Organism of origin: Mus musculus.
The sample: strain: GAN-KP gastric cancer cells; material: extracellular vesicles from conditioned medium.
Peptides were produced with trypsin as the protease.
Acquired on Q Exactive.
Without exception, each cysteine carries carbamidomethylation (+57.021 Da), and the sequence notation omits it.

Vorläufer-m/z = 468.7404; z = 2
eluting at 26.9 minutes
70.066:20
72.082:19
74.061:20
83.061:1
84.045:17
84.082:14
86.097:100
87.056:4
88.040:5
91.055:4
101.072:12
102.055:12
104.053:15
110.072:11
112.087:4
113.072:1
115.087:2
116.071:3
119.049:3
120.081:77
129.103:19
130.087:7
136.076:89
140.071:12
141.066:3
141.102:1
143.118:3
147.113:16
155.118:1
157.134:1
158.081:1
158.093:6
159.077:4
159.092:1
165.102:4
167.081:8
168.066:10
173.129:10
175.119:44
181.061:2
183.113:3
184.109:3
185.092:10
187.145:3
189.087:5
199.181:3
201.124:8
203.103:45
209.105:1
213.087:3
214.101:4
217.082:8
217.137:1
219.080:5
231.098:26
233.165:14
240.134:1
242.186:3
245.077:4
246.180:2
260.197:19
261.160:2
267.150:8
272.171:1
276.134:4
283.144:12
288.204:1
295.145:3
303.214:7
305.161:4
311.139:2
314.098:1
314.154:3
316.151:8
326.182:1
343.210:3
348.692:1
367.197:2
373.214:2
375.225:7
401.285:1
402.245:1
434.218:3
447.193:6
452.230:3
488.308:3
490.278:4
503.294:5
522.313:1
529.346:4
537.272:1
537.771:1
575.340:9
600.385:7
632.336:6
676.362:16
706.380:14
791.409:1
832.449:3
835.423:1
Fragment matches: y1 +K at 147.113; y2 +L at 260.197; y3 +D at 375.225; y4 +L at 488.308; y5 +S at 575.340; y6 +M at 706.380; y7 +E at 835.423; b2 +TE at 231.098; y1-H2O at 129.103; y1-NH3 at 130.087; y2-H2O at 242.186; b2-H2O at 213.087; a1 at 74.061; a2 at 203.103; SLD internal at 316.151; MSLD internal at 447.193; E-H2O immonium at 84.045; K-NH3 immonium at 84.082; L/I immonium at 86.097; D immonium at 88.040; E immonium at 102.055; M immonium at 104.053
Candidate sequences:
  TEMSLDLK (high, 99%)
Mods: none
Elemental formula: C39H69N9O15S
Precursor mass error: +3.1 ppm
Bonds covered: 7 of 7
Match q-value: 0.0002
Protein match: Transport and Golgi organization protein 1 homolog (Mia3, Q8BI84)
Organism: Mus musculus
Measured neutral mass: 935.466 Da
Stretches of unproven order: none